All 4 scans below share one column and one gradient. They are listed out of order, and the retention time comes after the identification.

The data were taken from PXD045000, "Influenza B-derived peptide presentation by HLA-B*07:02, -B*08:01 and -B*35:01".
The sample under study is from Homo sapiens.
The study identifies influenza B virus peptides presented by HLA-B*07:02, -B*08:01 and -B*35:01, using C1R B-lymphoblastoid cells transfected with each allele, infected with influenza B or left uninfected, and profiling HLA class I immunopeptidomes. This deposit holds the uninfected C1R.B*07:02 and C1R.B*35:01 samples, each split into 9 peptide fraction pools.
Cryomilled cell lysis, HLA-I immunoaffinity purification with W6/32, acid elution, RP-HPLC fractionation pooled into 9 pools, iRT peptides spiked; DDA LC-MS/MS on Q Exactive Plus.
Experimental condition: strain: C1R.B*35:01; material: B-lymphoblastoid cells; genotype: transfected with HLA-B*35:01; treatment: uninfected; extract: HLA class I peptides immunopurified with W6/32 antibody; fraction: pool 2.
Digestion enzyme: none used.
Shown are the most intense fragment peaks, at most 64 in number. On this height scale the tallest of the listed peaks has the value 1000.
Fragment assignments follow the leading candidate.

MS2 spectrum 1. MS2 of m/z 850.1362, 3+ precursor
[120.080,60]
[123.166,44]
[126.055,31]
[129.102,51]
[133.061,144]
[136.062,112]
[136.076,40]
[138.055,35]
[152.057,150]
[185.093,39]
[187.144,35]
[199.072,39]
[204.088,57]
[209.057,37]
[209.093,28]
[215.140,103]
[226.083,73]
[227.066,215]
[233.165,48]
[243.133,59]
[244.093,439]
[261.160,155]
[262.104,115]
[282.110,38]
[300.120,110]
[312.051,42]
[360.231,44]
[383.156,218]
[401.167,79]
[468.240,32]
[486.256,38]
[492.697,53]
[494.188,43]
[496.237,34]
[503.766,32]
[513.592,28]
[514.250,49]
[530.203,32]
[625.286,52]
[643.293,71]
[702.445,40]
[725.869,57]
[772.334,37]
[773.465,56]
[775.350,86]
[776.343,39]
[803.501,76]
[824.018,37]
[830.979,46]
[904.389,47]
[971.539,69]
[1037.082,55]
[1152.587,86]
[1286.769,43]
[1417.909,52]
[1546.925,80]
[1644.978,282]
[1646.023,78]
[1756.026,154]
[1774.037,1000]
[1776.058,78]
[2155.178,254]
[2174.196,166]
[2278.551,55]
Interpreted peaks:
133.06 → y1
262.10 → y2
775.35 → y7
904.39 → y8
261.16 → b2
360.23 → b3
702.45 → b6
803.50 → b7
773.47 → b14^2+
1644.98 → b15
1774.04 → b16
1037.08 → b19^2+
2174.20 → b20
244.09 → y2-H2O
1286.77 → b12-NH3
1756.03 → b16-H2O
233.17 → a2
185.09 → internal-PS
187.14 → internal-TL-CO
215.14 → internal-TL
243.13 → internal-LE
282.11 → internal-PSD-H2O
300.12 → internal-PSD
401.17 → internal-PSDT
514.25 → internal-PSDTI
643.29 → internal-PSDTIE
120.08 → imm(F)
Proposed sequence: IFVKTLTGKTITLEVEPSDTIEN
How sure: high
Elution time: 64.7 minutes

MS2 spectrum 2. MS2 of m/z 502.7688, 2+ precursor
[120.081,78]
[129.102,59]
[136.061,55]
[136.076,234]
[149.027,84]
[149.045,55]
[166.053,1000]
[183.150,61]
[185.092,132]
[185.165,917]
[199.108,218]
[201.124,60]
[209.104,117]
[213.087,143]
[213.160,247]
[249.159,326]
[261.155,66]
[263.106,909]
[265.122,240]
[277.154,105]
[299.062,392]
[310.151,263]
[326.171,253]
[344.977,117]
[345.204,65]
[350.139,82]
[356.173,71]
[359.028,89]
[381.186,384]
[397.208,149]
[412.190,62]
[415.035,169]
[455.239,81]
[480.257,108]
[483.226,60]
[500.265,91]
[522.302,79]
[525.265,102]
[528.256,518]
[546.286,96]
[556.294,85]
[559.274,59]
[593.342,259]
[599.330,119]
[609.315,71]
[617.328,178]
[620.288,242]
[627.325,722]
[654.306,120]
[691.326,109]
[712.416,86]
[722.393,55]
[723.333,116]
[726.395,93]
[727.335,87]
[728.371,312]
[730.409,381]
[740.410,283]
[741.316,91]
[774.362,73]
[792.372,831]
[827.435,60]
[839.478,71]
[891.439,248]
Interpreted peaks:
166.05 → y1
265.12 → y2
412.19 → y3
483.23 → y4
620.29 → y5
691.33 → y6
792.37 → y7
891.44 → y8
213.16 → b2
522.30 → b5
593.34 → b6
740.41 → b7
839.48 → b8
201.12 → y2-CH4SO
627.33 → y6-CH4SO
728.37 → y7-CH4SO
774.36 → y7-H2O
722.39 → b7-H2O
185.17 → a2
712.42 → a7
310.15 → internal-TAH
356.17 → internal-HAF
381.19 → internal-TAHA
455.24 → internal-HAFV
120.08 → imm(F)
Proposed sequence: IVTAHAFVM(ox)
How sure: high
Elution time: 37.6 minutes

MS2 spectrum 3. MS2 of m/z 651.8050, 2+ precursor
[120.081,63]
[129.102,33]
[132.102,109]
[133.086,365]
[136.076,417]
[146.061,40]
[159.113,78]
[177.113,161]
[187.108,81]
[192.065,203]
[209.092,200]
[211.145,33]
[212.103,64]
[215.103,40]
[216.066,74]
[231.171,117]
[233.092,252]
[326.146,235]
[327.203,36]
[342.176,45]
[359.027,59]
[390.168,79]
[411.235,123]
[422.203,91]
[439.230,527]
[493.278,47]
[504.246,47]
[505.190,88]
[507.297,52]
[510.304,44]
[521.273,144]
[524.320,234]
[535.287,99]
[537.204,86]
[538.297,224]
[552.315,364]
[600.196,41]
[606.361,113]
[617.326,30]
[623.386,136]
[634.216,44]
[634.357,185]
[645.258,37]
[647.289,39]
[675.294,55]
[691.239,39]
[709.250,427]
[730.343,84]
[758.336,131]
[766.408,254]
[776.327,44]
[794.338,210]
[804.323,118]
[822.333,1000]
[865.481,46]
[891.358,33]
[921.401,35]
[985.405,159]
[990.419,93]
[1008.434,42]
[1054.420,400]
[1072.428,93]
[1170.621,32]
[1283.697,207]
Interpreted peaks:
132.10 → y1
231.17 → y2
766.41 → y7
537.20 → b4
709.25 → b6
822.33 → b7
985.41 → b8
1072.43 → b9
634.22 → b5-H2O
691.24 → b6-H2O
758.34 → b7-CH4SO
804.32 → b7-H2O
921.40 → b8-CH4SO
1008.43 → b9-CH4SO
1054.42 → b9-H2O
794.34 → a7
390.17 → internal-PYE
505.19 → internal-PYED
675.29 → internal-PYEDGI
136.08 → imm(Y)
Proposed sequence: M(ox)PYEDGIYSVI
How sure: high
Elution time: 70.4 minutes

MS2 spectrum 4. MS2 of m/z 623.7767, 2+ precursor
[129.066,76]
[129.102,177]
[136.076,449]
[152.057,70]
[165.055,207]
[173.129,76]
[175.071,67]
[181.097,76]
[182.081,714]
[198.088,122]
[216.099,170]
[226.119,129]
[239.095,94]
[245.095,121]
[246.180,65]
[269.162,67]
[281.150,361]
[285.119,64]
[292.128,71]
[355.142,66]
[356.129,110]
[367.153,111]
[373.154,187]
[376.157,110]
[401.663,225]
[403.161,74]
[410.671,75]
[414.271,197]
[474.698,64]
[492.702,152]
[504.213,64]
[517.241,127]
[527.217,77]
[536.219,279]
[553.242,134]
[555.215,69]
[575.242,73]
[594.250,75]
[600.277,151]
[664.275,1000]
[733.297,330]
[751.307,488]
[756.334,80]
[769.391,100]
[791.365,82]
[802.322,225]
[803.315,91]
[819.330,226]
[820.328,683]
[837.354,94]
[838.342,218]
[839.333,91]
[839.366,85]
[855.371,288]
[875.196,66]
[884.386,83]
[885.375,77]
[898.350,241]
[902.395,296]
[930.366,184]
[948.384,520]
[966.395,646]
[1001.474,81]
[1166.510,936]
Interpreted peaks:
182.08 → y1
281.15 → y2
245.10 → b2
373.15 → b3
536.22 → b4
664.28 → b5
751.31 → b6
838.34 → b7
966.40 → b8
181.10 → b2-CH4SO
355.14 → b3-H2O
356.13 → b3-NH3
600.28 → b5-CH4SO
733.30 → b6-H2O
820.33 → b7-H2O
902.40 → b8-CH4SO
948.38 → b8-H2O
1001.47 → b9-CH4SO
175.07 → internal-SS
198.09 → internal-QS-H2O
216.10 → internal-QS
226.12 → internal-PQ
292.13 → internal-QY
517.24 → internal-PQYQ
136.08 → imm(Y)
Proposed sequence: M(ox)PQYQSSQVY
How sure: high
Elution time: 37.5 minutes